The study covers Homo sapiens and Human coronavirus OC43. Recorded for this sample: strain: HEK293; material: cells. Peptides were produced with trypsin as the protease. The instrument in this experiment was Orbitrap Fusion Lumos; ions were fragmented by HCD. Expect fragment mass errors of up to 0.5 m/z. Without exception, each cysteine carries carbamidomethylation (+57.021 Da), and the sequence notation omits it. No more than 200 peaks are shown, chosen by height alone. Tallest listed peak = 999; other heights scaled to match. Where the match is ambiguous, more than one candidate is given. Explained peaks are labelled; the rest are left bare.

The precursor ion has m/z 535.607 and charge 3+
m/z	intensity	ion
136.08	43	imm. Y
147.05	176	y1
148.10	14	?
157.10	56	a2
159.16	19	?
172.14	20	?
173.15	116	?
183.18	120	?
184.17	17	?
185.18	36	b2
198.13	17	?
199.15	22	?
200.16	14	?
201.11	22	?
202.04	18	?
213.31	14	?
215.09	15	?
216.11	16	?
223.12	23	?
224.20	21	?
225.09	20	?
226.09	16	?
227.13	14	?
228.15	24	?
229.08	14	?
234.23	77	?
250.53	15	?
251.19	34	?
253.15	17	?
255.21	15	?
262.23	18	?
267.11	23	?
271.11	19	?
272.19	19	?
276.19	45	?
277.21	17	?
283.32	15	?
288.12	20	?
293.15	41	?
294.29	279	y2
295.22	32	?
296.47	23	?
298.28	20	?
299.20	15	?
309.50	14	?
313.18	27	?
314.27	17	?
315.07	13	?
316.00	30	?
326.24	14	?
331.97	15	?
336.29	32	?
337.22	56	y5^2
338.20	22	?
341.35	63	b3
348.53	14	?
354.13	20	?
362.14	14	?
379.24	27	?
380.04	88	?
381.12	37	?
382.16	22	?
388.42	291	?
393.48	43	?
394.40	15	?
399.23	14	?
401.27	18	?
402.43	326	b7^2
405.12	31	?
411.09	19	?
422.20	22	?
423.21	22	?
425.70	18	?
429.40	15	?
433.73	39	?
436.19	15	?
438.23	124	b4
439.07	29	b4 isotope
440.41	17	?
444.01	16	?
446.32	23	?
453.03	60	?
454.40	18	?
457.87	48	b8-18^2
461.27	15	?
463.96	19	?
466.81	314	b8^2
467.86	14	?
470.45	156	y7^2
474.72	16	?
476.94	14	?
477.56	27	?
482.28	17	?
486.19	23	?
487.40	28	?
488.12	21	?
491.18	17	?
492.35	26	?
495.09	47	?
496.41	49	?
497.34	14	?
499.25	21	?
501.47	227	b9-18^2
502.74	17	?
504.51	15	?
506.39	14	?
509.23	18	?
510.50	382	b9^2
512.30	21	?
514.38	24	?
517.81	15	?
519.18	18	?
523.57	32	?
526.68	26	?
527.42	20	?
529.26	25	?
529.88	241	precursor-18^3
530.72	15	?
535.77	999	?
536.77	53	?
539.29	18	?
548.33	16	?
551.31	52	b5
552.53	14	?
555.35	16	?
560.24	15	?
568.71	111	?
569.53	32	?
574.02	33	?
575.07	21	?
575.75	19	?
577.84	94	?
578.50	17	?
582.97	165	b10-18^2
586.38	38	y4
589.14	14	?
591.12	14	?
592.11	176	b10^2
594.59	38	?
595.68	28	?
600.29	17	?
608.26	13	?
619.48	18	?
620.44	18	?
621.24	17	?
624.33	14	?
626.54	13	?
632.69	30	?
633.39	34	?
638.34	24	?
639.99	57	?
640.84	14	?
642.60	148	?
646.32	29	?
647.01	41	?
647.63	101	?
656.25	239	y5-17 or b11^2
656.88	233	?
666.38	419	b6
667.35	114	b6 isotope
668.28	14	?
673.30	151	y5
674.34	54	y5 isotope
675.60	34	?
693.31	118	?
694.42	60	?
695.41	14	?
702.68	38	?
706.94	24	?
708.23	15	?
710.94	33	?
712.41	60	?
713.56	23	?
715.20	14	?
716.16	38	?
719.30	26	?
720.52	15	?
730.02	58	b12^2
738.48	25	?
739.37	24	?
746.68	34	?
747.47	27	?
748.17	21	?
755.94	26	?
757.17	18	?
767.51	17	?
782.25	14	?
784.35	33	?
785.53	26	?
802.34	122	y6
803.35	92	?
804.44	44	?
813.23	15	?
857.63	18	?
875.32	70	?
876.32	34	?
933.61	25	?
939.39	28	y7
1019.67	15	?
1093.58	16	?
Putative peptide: ALRPLDHESYEFK, 0.99
Chemical formula: C73H109N19O22; Backbone bonds with an ion: 11 of 12; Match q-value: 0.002; Organism: Homo sapiens; Stretches of unproven order: A1-L2